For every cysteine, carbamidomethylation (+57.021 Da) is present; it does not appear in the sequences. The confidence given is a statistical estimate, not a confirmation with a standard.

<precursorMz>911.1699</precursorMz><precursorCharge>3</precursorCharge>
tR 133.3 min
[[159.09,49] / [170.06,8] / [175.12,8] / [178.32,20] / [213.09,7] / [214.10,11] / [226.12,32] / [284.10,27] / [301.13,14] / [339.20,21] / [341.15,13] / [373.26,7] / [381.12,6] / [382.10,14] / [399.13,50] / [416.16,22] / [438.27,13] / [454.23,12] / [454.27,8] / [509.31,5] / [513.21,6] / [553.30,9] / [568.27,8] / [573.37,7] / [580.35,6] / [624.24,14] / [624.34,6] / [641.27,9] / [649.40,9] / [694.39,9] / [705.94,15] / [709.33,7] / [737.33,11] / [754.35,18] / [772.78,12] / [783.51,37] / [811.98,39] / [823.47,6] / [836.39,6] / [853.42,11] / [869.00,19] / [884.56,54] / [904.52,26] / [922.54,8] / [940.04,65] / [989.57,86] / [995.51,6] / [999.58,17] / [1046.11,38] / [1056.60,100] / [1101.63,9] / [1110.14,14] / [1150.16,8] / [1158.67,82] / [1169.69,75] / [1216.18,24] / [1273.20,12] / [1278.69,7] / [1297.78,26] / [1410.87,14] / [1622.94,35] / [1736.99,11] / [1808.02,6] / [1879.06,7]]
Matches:
- WNDPQIVAANPDLKLGDTPITVVVR [90%]
PTMs: none | Chemical formula: C123H199N33O37 | Monoisotopic mass: 2730.4705 Da | Share of listed intensity explained: 91% | Cleavages seen: 20 of 24 | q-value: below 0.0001
Explained peaks: 1056.60 y10, 989.57 y19^2+, 1158.67 y22^2+, 1169.69 y11, 940.04 y18^2+, 884.56 y8, 399.13 b3-NH3, 159.09 Imm-W, 811.98 y15^2+, 1046.11 y20^2+, 783.51 y7, 1622.94 y15, 226.12 internal PQ, 284.10 b2-NH3, 904.52 y17^2+, 1297.78 y12, 1216.18 y23^2+, 416.16 b3, 339.20 internal PQI, 869.00 y16^2+, 754.35 b6, 999.58 y9, 705.94 y13^2+, 1410.87 y13, 1110.14 y21^2+, 301.13 b2, 624.24 b5-NH3, 438.27 internal PQIV, 341.15 internal DPQ, 454.23 internal DPQI, 1273.20 y24^2+, 772.78 y22^3+, 737.33 b6-NH3, 1736.99 y16, 853.42 b7, 641.27 b5, 1101.63 y21-NH3^2+, 649.40 y12^2+, 454.27 internal PDLK, 175.12 y1, 1150.16 y22-NH3^2+, 373.26 y3, 573.37 y5, 213.09 internal DP, 1879.06 y18, 836.39 b7-NH3, 580.35 internal PQIVAA, 1808.02 y17, 513.21 b4, 509.31 internal PQIVA

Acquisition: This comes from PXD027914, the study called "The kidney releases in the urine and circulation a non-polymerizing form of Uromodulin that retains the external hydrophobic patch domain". Sample details: organism: Homo sapiens; method: Orbitrap Fusion Lumos, trypsin digest, EThcD. enzyme=trypsin. MS/MS fragmentation: HCD.